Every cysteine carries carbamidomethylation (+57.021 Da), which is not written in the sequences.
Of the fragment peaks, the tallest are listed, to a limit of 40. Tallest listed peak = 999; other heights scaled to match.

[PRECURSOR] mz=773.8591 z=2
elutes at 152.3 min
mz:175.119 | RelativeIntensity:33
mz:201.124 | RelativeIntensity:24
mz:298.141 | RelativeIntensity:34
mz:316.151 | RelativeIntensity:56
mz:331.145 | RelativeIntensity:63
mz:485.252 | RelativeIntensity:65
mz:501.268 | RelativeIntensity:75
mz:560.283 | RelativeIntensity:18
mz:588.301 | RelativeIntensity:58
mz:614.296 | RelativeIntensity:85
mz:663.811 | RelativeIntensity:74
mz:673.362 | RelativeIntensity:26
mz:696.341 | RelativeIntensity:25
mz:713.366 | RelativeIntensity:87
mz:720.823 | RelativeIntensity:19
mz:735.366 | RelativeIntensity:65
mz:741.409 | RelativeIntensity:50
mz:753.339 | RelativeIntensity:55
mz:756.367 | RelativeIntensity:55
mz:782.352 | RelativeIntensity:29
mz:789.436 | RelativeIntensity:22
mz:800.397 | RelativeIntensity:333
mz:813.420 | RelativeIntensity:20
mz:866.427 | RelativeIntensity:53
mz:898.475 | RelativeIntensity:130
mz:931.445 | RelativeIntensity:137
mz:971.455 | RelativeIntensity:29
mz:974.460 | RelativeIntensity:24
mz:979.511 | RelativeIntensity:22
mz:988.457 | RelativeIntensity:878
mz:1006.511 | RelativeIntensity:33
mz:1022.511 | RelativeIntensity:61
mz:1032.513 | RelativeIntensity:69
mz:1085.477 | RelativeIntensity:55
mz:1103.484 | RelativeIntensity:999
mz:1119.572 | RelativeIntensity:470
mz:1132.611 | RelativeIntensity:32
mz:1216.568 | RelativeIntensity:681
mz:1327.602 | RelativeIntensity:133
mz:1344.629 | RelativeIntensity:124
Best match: MAQLDGMSVEFYR - almost certain
Modified residues: none
Molecular formula: C67H103N17O21S2
Monoisotopic mass: 1545.6956 Da
Organism: Toxoplasma gondii
Measured neutral mass: 1545.704 Da
Marked peaks: y1+ = 175.12 | internal-SVE-H2O = 298.14 | internal-SVE = 316.15 | b3+ = 331.15 | y3+ = 485.25 | y4+ = 614.30 | y11-H2O++ = 663.81 | y5-NH3+ = 696.34 | y5+ = 713.37 | y6+ = 800.40 | y7+ = 931.45 | y8+ = 988.46 | y9-H2O+ = 1085.48 | y9+ = 1103.48 | y10+ = 1216.57 | y11-NH3+ = 1327.60 | y11+ = 1344.63

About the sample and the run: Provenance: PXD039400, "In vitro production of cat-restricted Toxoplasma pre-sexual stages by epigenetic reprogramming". Species listed for the study: Homo sapiens and Toxoplasma gondii RH. Recorded for this sample: strain: RH AP2XII-1 mAID / AP2XI-2 mAID; material: infected human foreskin fibroblast cells; genotype: AP2XII-1 and AP2XI-2 conditional double knockdown (auxin-inducible degron); treatment: indole-3-acetic acid (AP2 depletion); time: 48 h; medium: DMEM with 10% fetal bovine serum. Proteins were digested with trypsin. Note that the instrument was Q Exactive HF.